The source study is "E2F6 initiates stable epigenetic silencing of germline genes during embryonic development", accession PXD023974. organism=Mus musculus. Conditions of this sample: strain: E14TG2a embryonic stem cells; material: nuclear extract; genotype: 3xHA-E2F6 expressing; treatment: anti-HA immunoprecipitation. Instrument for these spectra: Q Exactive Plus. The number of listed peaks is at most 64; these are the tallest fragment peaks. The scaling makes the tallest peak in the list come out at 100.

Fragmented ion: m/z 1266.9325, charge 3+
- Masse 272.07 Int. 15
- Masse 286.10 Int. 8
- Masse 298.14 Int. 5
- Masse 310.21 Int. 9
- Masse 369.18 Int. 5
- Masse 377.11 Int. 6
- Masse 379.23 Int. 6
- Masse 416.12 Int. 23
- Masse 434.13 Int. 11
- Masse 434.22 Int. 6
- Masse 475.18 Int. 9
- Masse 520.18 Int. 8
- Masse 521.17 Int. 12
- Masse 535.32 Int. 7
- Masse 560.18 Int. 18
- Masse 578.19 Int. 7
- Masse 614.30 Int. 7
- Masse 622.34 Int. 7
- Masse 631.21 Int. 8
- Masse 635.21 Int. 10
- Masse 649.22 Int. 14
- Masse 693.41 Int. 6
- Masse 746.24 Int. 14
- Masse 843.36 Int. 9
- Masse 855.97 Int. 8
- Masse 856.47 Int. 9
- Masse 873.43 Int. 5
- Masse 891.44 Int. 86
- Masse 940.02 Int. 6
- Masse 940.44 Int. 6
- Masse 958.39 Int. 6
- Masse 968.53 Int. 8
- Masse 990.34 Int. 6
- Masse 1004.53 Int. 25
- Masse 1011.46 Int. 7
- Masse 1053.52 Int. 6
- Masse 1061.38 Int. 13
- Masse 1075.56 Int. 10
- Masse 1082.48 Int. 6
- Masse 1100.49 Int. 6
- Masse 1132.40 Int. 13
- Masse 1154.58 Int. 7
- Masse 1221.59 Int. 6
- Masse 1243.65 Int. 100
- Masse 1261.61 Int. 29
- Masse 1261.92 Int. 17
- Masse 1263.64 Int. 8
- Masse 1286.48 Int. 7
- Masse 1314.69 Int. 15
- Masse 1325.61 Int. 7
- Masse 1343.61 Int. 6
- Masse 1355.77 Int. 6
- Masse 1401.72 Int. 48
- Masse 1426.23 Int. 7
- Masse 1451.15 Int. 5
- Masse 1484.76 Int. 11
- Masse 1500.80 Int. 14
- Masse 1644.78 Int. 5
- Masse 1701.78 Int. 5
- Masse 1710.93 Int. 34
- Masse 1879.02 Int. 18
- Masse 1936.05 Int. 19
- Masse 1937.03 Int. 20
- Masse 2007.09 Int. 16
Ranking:
1) [+42.0106]-SC[+57.0215]SGSGADPEAATAC[+57.0215]AASVAGPAPLVSAPAALPTSTAAESK: high
Elemental formula: C157H256N44O61S2
Calculated monoisotopic mass: 3797.7724 Da
Explained intensity: 73%
From protein: Transcription initiation factor TFIID subunit 10 (Taf10, Q8K0H5)
Species: Mus musculus
Annotated peaks:
- 1243.65: y13
- 891.44: y9
- 1401.72: y15
- 1710.93: y18
- 1004.53: y10
- 416.12: b4-H2O
- 1937.03: y21 M+1
- 1936.05: y21
- 1879.02: y20
- 560.18: b6-H2O
- 2007.09: y22
- 1314.69: y14
- 272.07: b2-H2O
- 649.22: b7
- 746.24: b8-H2O
- 1500.80: y16
- 1061.38: b11
- 521.17: b5
- 434.13: b4
- 1075.56: y11
- 856.47: y18++ M+1
- 310.21: int(PLV)
- 968.53: y21++
- 855.97: y18++
- 631.21: b7-H2O
- 578.19: b6
- 622.34: y13++
- 1286.48: b14-H2O
- 377.11: b3
- 379.23: int(PAPL)
- 940.02: y20++
- 434.22: y4
- 990.34: b10
- 369.18: int(PEAA)
- 873.43: y9-H2O
- 298.14: int(PEA)